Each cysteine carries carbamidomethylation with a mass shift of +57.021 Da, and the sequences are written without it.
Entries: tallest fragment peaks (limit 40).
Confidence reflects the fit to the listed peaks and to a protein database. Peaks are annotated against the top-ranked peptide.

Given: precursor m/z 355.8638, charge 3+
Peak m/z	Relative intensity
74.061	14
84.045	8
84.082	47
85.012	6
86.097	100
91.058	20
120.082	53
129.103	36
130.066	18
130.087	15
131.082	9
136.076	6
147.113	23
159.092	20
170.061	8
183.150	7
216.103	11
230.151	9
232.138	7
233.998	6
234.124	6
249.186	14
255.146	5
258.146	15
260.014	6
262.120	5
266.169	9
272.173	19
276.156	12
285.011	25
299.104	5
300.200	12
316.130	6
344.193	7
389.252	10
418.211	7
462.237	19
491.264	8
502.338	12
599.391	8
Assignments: 147.113 = y1 +K; 74.061 = y1++; 276.156 = y2 +E; 462.237 = y3 +W; 230.151 = b2 +TK; 344.193 = b3 +N; 491.264 = b4 +F; 129.103 = y1-H2O; 130.087 = y1-NH3; 258.146 = y2-H2O; 234.124 = NF-CO internal; 262.120 = NF internal; 316.130 = WE internal; 84.045 = Imm-E-H2O; 84.082 = Imm-K-NH3; 86.097 = Imm-L/I; 120.082 = Imm-F; 159.092 = Imm-W
Match: TKNFLWEK
Confidence: 0.99
Alternatives: none found
Modified residues: none | Mass error: +3.8 ppm | Bonds covered: 6 of 7 | Order taken from the database: T1-K2

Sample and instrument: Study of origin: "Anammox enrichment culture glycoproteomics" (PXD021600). Species listed for the study: Candidatus Kuenenia stuttgartensis and Candidatus Brocadia sapporoensis. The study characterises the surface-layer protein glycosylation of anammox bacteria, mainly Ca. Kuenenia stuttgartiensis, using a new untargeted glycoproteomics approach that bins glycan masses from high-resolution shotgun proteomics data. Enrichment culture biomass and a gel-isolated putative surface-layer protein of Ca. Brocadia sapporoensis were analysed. Proteins were proteolysed with trypsin. MS2 spectra: HCD, acquired on Q Exactive.